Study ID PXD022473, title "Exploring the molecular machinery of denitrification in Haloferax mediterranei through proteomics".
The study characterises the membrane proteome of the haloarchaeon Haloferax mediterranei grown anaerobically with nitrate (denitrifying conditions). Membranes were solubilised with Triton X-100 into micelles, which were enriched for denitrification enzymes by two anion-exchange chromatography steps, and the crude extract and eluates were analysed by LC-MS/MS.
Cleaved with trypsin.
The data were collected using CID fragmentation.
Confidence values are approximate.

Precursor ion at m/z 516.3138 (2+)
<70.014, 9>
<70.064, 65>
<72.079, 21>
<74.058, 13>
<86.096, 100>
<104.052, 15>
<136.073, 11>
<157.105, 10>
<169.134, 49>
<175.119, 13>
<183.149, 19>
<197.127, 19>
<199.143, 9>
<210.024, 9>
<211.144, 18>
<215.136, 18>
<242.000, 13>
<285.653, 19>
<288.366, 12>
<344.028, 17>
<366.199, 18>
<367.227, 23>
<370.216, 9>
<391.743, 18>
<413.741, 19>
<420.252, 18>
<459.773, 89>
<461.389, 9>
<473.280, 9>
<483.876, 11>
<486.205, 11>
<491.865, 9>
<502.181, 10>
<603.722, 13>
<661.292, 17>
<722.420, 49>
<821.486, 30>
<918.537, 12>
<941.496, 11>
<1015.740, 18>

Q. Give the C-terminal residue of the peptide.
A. Arginine, symbol R.

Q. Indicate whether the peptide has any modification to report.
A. No.

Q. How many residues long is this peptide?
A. Peptide length = 9 residues.

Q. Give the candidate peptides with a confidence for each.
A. IPVGYLLTR - firm

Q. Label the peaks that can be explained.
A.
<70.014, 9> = ?
<70.064, 65> = immonium P
<72.079, 21> = immonium V
<74.058, 13> = ?
<86.096, 100> = immonium L/I
<104.052, 15> = ?
<136.073, 11> = ?
<157.105, 10> = ?
<169.134, 49> = internal PV-28
<175.119, 13> = y1
<183.149, 19> = a2
<197.127, 19> = internal PV
<199.143, 9> = ?
<210.024, 9> = ?
<211.144, 18> = b2
<215.136, 18> = ?
<242.000, 13> = ?
<285.653, 19> = ?
<288.366, 12> = ?
<344.028, 17> = ?
<366.199, 18> = ?
<367.227, 23> = ?
<370.216, 9> = ?
<391.743, 18> = ?
<413.741, 19> = ?
<420.252, 18> = ?
<459.773, 89> = y8^2
<461.389, 9> = ?
<473.280, 9> = ?
<483.876, 11> = ?
<486.205, 11> = ?
<491.865, 9> = ?
<502.181, 10> = ?
<603.722, 13> = ?
<661.292, 17> = ?
<722.420, 49> = y6
<821.486, 30> = y7
<918.537, 12> = y8
<941.496, 11> = ?
<1015.740, 18> = ?

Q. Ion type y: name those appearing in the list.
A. y1, y6, y7 and y8.

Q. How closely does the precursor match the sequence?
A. By calculation the m/z is 516.3160, which means an error of -4.3 ppm.

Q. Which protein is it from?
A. MFS transporter (C439_03343, M0J8B3), residues 62 to 70; it is shared, with other genes numbering 1.